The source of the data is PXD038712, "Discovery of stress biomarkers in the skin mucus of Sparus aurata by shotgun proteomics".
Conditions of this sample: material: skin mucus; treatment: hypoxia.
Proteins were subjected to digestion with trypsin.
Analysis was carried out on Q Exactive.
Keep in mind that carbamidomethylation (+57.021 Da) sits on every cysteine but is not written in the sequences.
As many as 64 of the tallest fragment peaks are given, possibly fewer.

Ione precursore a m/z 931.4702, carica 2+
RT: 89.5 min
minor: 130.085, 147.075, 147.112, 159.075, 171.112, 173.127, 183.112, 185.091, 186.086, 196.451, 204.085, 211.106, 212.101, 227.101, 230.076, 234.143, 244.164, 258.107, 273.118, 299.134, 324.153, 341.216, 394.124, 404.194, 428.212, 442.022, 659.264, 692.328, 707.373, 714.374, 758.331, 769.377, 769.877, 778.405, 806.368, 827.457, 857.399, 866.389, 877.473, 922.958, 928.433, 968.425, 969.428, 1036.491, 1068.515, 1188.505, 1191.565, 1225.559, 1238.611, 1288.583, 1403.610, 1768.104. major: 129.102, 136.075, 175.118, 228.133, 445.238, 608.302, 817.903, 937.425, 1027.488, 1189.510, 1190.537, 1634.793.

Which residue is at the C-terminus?
Lysine, K.

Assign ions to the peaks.
147.112 [y1 +K], 234.143 [y2 +S], 445.238 [y4 +PN], 707.373 [y6 +VY], 778.405 [y7 +A], 877.473 [y8 +V], 769.377 [y14(2+)], 1634.793 [y15 +P], 817.903 [y15(2+)], 228.133 [b2 +VQ], 608.302 [b6], 129.102 [y1-H2O], 130.085 [y1-NH3], 428.212 [y4-NH3], 211.106 [b2-NH3], 968.425 [b9-NH3], 922.958 [precursor-NH3(2+)], 171.112 [internal VA], 212.101 [internal PN], 227.101 [internal PE], 299.134 [internal PNS], 324.153 [internal PPE], 659.264 [internal PPEGYD], 136.075 [immonium Y], 769.877 [y14(2+) iso1], 969.428 [b9-NH3 iso1]

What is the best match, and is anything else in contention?
#1 VQPPEGYDVVAVYPNSK, very high

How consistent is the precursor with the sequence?
From the calculated m/z, 931.4702, an error of 0.0 ppm follows.